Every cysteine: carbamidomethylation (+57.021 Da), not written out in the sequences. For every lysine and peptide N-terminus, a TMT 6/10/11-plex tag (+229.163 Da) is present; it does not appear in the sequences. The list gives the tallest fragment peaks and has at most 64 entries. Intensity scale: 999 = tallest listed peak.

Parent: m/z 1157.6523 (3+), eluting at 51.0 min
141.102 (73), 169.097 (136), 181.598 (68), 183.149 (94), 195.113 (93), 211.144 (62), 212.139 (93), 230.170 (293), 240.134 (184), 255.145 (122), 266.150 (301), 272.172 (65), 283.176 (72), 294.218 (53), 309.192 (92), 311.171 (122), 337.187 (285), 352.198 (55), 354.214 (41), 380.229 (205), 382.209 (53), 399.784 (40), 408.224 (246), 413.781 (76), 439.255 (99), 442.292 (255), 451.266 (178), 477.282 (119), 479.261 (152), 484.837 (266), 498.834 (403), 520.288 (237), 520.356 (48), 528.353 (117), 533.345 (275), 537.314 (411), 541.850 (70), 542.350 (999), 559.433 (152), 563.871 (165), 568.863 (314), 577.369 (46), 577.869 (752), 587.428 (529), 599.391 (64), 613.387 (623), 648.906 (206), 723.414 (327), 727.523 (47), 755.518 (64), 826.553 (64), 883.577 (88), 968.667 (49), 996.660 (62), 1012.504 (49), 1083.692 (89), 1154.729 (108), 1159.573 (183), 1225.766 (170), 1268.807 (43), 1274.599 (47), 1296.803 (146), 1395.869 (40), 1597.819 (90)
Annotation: 272.172 is y_2 | 537.314 is y_5 | 723.414 is y_7 | 1012.504 is y_10 | 1159.573 is y_11 | 1274.599 is y_12 | 1597.819 is y_15 | 587.428 is b_1 | 294.218 is b_1(2+) | 755.518 is b_3 | 826.553 is b_4 | 413.781 is b_4(2+) | 883.577 is b_5 | 442.292 is b_5(2+) | 996.660 is b_6 | 498.834 is b_6(2+) | 1083.692 is b_7 | 542.350 is b_7(2+) | 1154.729 is b_8 | 577.869 is b_8(2+) | 1225.766 is b_9 | 613.387 is b_9(2+) | 1296.803 is b_10 | 648.906 is b_10(2+) | 1395.869 is b_11 | 255.145 is y_2-NH3 | 520.288 is y_5-NH3 | 533.345 is b_7-H2O(2+) | 568.863 is b_8-H2O(2+) | 559.433 is a_1 | 727.523 is a_3 | 968.667 is a_6 | 1268.807 is a_10 | 141.102 is int. PA-CO | 169.097 is int. PA | 183.149 is int. PL-CO | 195.113 is int. PP | 211.144 is int. PL | 240.134 is int. PAA | 266.150 is int. PPA | 311.171 is int. PAAA | 337.187 is int. PPAA | 382.209 is int. PAAAA | 408.224 is int. PPAAA | 439.255 is int. PLLD | 479.261 is int. PPAAAA | 230.170 is cleaved tag
Sequence: KPAAGLSAAAVPPAAAAPLLDFSSDSVPPAPR
ID confidence: very high
Alternatives: none found
Modifications: only the fixed ones
Precursor mass error: +0.3 ppm
Explained intensity: 84%
Bonds covered: 17 of 31
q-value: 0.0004
Protein match: Reticulon-4 (Rtn4, Q9JK11)
Protein positions: 60-91
Neutral mass: 3469.935 Da
Order taken from the database: P2-A3, P12-A17, P18-L20, S23-D25, S26-V27, P28-A30, P31-R32

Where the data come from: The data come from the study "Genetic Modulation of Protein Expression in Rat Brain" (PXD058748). This one is from Rattus norvegicus. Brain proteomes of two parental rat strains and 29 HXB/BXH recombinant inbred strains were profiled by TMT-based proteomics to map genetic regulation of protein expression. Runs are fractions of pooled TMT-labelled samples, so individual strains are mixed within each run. The sample: material: whole brain. Enzyme used for proteolysis: trypsin. Spectra were acquired by HCD fragmentation; the instrument was Orbitrap Fusion.